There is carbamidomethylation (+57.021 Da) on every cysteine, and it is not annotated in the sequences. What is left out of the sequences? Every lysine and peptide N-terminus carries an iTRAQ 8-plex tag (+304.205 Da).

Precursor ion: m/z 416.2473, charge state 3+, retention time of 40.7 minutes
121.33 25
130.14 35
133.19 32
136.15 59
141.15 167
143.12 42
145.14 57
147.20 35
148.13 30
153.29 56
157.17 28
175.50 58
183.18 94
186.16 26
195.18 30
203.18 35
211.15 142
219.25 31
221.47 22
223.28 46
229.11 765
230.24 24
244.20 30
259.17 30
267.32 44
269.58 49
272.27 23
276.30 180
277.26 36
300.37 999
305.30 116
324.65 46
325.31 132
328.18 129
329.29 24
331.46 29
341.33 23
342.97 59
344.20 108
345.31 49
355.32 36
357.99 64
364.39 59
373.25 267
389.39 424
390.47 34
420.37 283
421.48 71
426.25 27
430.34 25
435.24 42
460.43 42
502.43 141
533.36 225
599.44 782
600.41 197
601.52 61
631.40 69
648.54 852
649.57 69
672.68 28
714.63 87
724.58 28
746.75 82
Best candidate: DIDPIITR
Confidence: 99%
Other contenders: n/a
Modified residues: only the fixed ones
Calculated mass: 1245.7236 Da
Cleavages seen: 6 of 7
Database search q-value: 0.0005
Protein: BRCA1 interacting helicase 1 (Ints2, A0A096MJ28)
Observed mass: 1245.720 Da
Peak labels:
* 276.30 = y(2)
* 300.37 = y(5)^2+
* 373.25 = b(4)^2+
* 389.39 = y(3)
* 390.47 = y(3) M+1
* 420.37 = b(1)
* 421.48 = b(1) M+1
* 502.43 = y(4)
* 533.36 = b(2)
* 599.44 = y(5)
* 600.41 = y(5) M+1
* 648.54 = b(3)
* 649.57 = b(3) M+1
* 714.63 = y(6)

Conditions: The sample originates from Rattus rattus. Recorded for this sample: material: INS-1E insulinoma cells; strain: INS-1E. The protease used was trypsin. Mass spectrometer: LTQ Orbitrap Velos. Fragmentation method: CID. Fragment tolerance: 0.5 m/z.